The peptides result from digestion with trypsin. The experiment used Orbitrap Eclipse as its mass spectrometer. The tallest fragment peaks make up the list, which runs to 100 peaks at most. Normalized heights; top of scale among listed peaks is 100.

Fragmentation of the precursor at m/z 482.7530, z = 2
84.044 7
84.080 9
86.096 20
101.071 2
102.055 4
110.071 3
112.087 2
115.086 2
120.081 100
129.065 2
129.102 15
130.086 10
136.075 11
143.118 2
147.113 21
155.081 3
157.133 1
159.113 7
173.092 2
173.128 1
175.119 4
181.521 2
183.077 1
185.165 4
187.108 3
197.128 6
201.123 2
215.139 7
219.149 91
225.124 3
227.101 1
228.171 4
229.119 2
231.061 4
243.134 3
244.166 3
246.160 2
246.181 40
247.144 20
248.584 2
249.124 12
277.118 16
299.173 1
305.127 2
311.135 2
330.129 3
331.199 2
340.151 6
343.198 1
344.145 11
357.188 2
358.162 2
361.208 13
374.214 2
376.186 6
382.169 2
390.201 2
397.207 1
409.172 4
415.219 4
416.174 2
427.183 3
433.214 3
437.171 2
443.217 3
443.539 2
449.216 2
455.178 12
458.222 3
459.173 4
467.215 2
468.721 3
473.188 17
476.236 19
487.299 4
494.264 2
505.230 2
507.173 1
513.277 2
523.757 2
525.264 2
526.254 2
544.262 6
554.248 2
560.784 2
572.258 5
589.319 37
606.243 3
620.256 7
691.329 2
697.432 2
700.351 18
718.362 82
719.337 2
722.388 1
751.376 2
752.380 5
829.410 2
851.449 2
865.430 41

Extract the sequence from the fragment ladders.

Neutral precursor mass: 963.491 Da, from m/z 482.7530 at charge 2+.

We read the y series from the C-terminus, starting from water plus a proton (19.018):
y1 147.113: +128.095 = K
y2 246.181: +99.068 = V
y3 361.208: +115.027 = D
y4 476.236: +115.028 = D
y5 589.319: +113.083 = L/I
y6 718.362: +129.043 = E
y7 865.430: +147.068 = F
Last y -> MH+ (whole peptide): 99.07 = V

b ladder as read from the N-terminus, with a proton (1.007) as the base:
b2 247.144: +246.137 = a mass that would fit F + V
b3 376.186: +129.042 = E

VFEIDDVK matches; calculated mass 963.491 Da. The mass differences alone cannot distinguish L from I.

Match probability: 0.99
Labelled peaks: 84.044 (imm(E-H2O)); 84.080 (imm(K-NH3)); 86.096 (imm(L/I)); 102.055 (imm(E)); 120.081 (imm(F)); 129.102 (y1-H2O); 130.086 (y1-NH3); 147.113 (y1); 201.123 (internal-ID-CO); 215.139 (internal-EI-CO); 219.149 (a2); 225.124 (internal-EI-H2O); 228.171 (y2-H2O); 229.119 (internal-ID); 231.061 (internal-DD); 243.134 (internal-EI); 246.181 (y2); 247.144 (b2); 249.124 (internal-FE-CO); 277.118 (internal-FE); 330.129 (internal-DDV); 340.151 (internal-EID-H2O); 343.198 (y3-H2O); 344.145 (internal-IDD); 358.162 (internal-EID); 361.208 (y3); 376.186 (b3); 390.201 (internal-FEI); 433.214 (y7^2); 443.217 (internal-IDDV); 458.222 (y4-H2O); 473.188 (internal-EIDD); 476.236 (y4); 505.230 (internal-FEID); 589.319 (y5); 700.351 (y6-H2O); 718.362 (y6); 865.430 (y7)